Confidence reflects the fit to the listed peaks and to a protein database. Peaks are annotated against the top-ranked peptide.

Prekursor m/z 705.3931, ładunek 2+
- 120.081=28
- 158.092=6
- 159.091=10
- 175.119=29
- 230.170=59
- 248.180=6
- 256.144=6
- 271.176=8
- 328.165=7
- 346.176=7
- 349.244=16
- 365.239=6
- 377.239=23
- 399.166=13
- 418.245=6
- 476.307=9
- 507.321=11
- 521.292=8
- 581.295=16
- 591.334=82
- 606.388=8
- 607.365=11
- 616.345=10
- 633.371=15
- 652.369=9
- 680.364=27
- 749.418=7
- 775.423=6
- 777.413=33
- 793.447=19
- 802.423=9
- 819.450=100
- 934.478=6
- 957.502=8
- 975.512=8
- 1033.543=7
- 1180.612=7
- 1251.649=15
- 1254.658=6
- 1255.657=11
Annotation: 120.08 = imm(F); 158.09 = y1-NH3; 159.09 = imm(W); 175.12 = y1; 230.17 = cleaved tag; 271.18 = y2-NH3; 328.17 = int PTF-H2O; 346.18 = int PTF; 349.24 = a1; 377.24 = b1; 399.17 = int DWP; 418.25 = y3-NH3; 476.31 = b2; 591.33 = b3; 616.35 = y5-NH3; 633.37 = y5; 749.42 = a4; 777.41 = b4; 802.42 = y6-NH3; 819.45 = y6; 934.48 = y7; 957.50 = b6-H2O; 975.51 = b6; 1033.54 = y8
Call: [+229.1629]-FVDWPTFLR - 0.99
Modified residues: a TMT 6/10/11-plex tag on the N-terminus; Mass error: +0.7 ppm; Share of listed intensity explained: 75%; Bonds covered: 6 of 8; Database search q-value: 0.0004; Organism: Rattus norvegicus; Measured neutral mass: 1408.772 Da; Order not shown by the fragments: P5-T6, F7-L8

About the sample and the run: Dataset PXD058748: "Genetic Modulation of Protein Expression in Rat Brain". This sample is of Rattus norvegicus origin. Experimental condition: material: whole brain. The protease used was trypsin. Mass spectrometer: Orbitrap Fusion. Fragmentation method: HCD.